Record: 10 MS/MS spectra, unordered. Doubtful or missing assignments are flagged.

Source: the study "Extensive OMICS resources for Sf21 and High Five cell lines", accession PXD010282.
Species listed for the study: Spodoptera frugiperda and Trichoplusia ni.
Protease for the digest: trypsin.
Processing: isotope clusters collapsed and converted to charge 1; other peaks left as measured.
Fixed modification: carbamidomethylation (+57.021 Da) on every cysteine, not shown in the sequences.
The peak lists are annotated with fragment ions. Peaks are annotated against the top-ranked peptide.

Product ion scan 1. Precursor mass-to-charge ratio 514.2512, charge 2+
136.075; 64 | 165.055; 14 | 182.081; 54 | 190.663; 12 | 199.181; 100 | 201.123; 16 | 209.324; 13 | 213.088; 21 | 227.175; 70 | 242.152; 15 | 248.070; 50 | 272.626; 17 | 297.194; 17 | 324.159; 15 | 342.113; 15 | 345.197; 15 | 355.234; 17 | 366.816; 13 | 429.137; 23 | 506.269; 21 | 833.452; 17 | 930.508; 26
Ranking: no reliable match

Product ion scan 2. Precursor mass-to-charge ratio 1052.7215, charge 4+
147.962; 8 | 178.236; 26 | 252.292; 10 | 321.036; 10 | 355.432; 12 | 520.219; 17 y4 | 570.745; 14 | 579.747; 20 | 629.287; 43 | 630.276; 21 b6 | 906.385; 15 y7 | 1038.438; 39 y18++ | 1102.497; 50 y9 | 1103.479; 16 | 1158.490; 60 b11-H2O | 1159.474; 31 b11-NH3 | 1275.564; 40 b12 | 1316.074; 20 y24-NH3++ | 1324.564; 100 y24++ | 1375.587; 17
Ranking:
#1 TPTTDNQTSETVIATPSTSAEPTSDNKDDTPVEQEDEEK (confidence 0.60)

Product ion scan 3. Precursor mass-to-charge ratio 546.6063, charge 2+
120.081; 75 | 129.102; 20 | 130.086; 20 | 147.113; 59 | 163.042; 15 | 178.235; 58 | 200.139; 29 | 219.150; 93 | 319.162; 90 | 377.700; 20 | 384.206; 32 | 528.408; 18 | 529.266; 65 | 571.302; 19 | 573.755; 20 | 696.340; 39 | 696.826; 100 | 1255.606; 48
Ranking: not identified

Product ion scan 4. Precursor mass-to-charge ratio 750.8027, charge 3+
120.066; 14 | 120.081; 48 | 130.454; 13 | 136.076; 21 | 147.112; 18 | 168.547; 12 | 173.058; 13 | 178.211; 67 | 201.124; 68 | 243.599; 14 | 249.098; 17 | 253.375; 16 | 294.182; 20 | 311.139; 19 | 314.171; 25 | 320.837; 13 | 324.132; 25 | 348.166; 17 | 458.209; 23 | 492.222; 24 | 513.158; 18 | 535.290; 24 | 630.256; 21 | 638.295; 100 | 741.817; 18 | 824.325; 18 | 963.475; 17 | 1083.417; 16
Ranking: none found

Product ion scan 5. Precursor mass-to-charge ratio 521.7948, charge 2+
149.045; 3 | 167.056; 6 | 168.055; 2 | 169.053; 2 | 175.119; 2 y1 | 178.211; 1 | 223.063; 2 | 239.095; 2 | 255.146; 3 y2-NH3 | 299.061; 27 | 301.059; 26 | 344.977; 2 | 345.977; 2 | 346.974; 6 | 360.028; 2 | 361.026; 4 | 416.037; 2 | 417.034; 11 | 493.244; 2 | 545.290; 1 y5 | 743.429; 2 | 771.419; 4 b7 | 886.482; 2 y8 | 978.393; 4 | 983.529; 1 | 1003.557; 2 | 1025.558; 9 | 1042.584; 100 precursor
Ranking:
#1 RLVEAMAPR (confidence 0.85)
Modified residues: none; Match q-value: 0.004; Order not fixed by the main ion series: L2-E4, A5-A7

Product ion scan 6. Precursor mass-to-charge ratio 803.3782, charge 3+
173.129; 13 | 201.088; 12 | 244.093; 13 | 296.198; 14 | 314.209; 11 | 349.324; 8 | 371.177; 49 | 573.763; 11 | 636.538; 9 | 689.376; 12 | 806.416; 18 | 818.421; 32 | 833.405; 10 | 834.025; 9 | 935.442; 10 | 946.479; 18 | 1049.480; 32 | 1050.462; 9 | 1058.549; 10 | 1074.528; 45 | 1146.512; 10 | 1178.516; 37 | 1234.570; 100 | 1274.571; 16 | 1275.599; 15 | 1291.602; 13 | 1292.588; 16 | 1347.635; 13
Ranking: unidentified

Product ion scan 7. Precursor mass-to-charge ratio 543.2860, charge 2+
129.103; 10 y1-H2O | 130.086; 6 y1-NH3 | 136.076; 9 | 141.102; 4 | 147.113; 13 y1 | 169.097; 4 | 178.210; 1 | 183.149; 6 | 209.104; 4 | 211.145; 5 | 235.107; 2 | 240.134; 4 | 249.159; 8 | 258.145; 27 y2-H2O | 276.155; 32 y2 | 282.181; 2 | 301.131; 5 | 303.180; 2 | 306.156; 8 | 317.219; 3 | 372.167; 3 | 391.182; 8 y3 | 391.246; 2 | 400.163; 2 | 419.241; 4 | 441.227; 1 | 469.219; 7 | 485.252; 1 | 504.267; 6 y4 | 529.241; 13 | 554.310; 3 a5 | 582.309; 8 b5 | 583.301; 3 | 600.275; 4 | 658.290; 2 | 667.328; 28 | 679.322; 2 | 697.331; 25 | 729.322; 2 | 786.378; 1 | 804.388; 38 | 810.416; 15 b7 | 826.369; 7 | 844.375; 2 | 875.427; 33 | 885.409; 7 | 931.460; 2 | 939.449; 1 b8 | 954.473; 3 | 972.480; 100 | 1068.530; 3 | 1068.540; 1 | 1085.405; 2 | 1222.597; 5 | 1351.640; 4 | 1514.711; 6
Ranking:
#1 HFVPTIDEK (confidence 0.65)

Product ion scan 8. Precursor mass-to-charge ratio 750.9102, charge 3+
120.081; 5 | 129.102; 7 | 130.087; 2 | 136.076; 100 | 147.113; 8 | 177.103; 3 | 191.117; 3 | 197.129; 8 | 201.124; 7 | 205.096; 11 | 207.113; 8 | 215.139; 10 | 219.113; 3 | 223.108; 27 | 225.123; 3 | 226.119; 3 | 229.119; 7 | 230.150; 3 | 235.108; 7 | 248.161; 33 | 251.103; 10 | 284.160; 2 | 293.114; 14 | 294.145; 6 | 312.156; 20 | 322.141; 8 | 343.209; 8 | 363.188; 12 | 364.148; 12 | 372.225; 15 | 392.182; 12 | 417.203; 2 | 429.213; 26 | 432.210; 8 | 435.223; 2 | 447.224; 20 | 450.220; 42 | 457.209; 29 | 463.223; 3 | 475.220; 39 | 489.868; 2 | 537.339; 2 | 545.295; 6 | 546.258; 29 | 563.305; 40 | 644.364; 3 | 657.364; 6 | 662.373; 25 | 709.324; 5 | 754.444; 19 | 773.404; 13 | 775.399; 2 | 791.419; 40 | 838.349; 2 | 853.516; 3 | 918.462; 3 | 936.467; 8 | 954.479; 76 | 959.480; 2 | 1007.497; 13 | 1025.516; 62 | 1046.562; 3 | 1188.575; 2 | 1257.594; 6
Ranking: no confident match

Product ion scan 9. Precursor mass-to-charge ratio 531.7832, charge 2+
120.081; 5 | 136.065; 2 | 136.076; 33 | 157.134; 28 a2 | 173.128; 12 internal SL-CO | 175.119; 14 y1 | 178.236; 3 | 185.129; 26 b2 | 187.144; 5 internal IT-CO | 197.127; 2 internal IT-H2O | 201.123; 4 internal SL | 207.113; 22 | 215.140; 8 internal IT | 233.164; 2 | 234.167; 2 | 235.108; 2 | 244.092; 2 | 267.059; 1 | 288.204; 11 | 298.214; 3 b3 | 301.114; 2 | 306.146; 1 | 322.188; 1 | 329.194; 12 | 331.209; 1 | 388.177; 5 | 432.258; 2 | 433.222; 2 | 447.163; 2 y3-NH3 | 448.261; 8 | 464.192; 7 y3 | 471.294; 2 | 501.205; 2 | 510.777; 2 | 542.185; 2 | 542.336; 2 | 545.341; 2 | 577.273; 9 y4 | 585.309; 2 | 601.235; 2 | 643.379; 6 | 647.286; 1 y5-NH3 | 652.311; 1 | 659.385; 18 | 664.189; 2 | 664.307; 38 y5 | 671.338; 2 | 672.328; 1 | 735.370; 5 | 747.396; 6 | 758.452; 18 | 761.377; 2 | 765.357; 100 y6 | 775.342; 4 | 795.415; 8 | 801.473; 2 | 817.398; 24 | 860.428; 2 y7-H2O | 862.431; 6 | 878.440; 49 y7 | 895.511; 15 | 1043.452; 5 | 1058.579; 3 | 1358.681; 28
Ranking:
#1 ALITSLCER (confidence 0.95)
Modified residues: only the fixed ones; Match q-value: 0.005; Order not fixed by the main ion series: A1-L2, C7-E8

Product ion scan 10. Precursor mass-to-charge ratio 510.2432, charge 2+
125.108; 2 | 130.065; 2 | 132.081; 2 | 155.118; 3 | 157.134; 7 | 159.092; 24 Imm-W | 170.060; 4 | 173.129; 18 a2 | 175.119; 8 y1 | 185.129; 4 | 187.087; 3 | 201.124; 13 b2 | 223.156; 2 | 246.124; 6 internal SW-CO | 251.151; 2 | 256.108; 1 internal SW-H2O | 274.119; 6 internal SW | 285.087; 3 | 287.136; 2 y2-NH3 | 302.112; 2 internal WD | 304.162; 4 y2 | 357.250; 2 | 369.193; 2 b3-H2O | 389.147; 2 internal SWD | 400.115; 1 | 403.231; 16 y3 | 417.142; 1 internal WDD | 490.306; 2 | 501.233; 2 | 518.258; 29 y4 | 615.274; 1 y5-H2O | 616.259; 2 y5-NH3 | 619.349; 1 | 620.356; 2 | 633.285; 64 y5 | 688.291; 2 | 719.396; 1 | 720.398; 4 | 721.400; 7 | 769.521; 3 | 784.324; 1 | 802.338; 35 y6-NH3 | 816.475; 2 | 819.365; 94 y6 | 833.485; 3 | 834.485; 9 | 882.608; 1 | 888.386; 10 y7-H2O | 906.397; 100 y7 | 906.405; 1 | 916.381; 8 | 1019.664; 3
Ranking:
#1 LSWDDVER (confidence 0.98)
Modified residues: none; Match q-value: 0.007; Order not fixed by the main ion series: none